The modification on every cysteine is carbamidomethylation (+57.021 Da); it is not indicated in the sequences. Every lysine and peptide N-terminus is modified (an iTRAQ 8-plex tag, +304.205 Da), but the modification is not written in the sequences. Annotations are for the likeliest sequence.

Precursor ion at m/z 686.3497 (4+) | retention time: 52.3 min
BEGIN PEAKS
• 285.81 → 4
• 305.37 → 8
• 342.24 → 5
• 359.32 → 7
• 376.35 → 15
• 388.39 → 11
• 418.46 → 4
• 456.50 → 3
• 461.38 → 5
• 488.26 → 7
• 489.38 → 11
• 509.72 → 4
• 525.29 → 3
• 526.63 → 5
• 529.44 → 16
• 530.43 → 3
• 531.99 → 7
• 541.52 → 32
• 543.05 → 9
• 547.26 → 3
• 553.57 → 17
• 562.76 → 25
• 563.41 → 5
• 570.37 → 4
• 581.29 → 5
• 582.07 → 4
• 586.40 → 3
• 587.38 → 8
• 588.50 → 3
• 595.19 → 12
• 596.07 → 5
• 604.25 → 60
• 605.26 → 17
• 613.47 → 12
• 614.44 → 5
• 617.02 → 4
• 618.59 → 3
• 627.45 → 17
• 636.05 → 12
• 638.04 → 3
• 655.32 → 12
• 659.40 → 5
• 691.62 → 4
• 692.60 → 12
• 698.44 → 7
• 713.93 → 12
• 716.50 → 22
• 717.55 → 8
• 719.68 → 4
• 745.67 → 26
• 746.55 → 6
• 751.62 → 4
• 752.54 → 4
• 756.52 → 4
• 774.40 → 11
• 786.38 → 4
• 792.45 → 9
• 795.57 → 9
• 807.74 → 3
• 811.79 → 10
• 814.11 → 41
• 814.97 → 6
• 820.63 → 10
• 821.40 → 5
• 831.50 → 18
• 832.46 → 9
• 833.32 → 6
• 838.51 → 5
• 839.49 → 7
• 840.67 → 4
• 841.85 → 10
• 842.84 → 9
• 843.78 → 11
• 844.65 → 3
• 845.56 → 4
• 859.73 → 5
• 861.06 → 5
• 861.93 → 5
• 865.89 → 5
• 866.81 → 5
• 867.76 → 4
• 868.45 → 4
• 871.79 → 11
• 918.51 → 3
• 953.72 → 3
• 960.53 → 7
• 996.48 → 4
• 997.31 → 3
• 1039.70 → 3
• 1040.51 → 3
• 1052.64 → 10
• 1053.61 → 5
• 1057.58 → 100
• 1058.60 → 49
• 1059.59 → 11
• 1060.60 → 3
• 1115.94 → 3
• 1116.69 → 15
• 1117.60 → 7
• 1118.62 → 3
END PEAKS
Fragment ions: 342.24: y3-NH3, 359.32: y3, 376.35: b1, 461.38: a2, 488.26: y4, 489.38: b2, 529.44: y9^2, 543.05: y11^3, 562.76: b9^3, 570.37: y5-NH3, 586.40: b3-H2O, 587.38: y5, 588.50: y5+i, 595.19: b10^3, 604.25: b3, 605.26: b3+i, 627.45: b8^2, 636.05: y13^3, 698.44: y6-H2O, 716.50: y6, 717.55: y6+i, 745.67: y10^2, 795.57: b15^3, 814.11: y11^2, 831.50: y7, 832.46: y7+i, 838.51: b5, 843.78: b9^2, 871.79: y12^2, 960.53: y8, 1057.58: y9, 1058.60: y9+i, 1116.69: b7, 1117.60: b7+i
Plausible peptides:
  ALDM[Oxidation]SYDHKPEDEVELAR: 99%
Modifications: oxidation on M4; Molecular formula: C104[13C]14H188N30[15N]2O40S; Bonds covered: 14 of 17; Protein: Protein phosphatase 1G (Ppm1g, F1LNI5); Location: 356-373; Precursor neutral mass: 2741.370 Da

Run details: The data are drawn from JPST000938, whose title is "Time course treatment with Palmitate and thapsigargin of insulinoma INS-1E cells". Sample species: Rattus rattus. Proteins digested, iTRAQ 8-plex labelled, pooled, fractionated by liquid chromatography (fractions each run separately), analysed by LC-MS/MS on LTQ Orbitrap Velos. Conditions of this sample: material: INS-1E insulinoma cells; strain: INS-1E. Protein digestion was performed with trypsin. The peptide ions were fragmented by CID; the mass spectrometer was LTQ Orbitrap Velos. Fragment tolerance: 0.5 m/z.